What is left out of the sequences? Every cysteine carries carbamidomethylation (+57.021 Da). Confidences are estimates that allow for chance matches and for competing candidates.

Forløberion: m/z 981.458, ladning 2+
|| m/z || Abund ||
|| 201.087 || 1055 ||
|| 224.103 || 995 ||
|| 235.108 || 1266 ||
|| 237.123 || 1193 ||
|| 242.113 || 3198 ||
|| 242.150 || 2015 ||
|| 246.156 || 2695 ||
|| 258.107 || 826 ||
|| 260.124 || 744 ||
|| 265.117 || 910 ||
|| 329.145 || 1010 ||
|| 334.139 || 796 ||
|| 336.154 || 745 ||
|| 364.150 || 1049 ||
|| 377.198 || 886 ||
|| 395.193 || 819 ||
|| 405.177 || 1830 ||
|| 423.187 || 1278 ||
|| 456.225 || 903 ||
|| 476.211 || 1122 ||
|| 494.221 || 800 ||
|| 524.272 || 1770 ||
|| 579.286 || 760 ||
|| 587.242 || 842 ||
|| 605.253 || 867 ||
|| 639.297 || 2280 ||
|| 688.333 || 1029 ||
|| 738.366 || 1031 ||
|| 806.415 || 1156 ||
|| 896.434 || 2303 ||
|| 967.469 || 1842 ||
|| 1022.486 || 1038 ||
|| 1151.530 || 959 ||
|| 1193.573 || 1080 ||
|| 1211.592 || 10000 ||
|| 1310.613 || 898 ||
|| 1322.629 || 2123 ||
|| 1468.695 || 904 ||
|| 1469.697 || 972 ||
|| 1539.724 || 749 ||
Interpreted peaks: 201.087 internal AE; 235.108 internal YA; 237.123 internal TY-CO; 242.113 b3-H2O; 258.107 internal EQ; 260.124 b3; 265.117 internal TY; 329.145 internal AEQ; 336.154 internal TYA; 364.150 internal YAE; 377.198 y3; 395.193 a4; 405.177 b4-H2O; 423.187 b4; 476.211 b5-H2O; 494.221 b5; 524.272 y4; 605.253 b6-H2O; 639.297 y5; 738.366 y6; 896.434 y8; 967.469 y9; 1193.573 y11-H2O; 1211.592 y11; 1322.629 y12-NH3; 1468.695 y13; 1469.697 y13 iso1; 1539.724 y14
Sequence: ASTYAEQPFAGTVDFTEK
Probability: 99%
Runners-up: none
Modified residues: none
Molecular formula: C88H128N20O31
Calculated monoisotopic mass: 1960.9054 Da
Explained intensity: 76%
Bond coverage: 10 of 17
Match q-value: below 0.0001
From protein: DNA topoisomerase 4 subunit B (parE, Q5LU07)
Precursor neutral mass: 1960.901 Da
Stretches of unproven order: A1-T3, E6-Q7, P8-F9, G11-T12, T16-K18
Further peaks fit a co-eluting peptide: LQFDM[Oxidation]SAETDAGVAFDAR (2+), giving 242.150 b2; 246.156 y2; 579.286 y5; 806.415 y8; 1022.486 y10; 1151.530 y11

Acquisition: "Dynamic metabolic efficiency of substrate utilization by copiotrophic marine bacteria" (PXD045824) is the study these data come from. Species in the dataset: Alteromonas macleodii and Ruegeria pomeroyi DSS-3. Proteins were cut into peptides with trypsin. Recorded on Orbitrap Fusion.